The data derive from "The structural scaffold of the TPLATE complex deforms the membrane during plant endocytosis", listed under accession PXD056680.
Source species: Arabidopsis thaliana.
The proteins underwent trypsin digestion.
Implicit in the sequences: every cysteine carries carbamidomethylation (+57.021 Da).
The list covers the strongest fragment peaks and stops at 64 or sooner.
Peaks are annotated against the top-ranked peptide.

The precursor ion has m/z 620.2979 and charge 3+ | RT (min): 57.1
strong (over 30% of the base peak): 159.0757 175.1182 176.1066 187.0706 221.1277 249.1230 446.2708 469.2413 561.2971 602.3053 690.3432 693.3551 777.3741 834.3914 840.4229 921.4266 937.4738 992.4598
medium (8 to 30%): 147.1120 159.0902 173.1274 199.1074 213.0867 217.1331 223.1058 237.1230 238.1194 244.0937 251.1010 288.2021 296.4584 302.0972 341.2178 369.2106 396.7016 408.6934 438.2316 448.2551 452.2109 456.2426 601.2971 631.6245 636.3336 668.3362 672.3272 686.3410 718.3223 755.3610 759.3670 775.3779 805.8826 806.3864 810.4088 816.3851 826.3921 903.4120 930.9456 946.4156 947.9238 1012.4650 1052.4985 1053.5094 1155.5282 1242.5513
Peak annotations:
175.1182  y(1) +R
288.2021  y(2) +I
446.2708  y(4) +GT
561.2971  y(5) +D
690.3432  y(6) +E
777.3741  y(7) +S
834.3914  y(8) +G
921.4266  y(9) +S
992.4598  y(10) +A
1155.5282  y(11) +Y
1242.5513  y(12) +S
805.8826  y(16)++
249.1230  b(2) +FT
672.3272  y(6)-H2O
759.3670  y(7)-H2O
816.3851  y(8)-H2O
408.6934  y(8)-H2O++
903.4120  y(9)-H2O
452.2109  y(9)-H2O++
686.3410  b(7)-H2O
221.1277  a(2)
159.0757  int. TG
199.1074  int. TP
223.1058  int. SY-CO
251.1010  int. SY
302.0972  int. EDG
369.2106  int. PTGL
456.2426  int. PTGLS
806.3864  y(16)++ isotope
Proposed sequence: FTPTGLSYASGSEDGTIR
Probability: 99%
Modified residues: none; Error: -1.4 ppm; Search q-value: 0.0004; Measured neutral mass: 1857.872 Da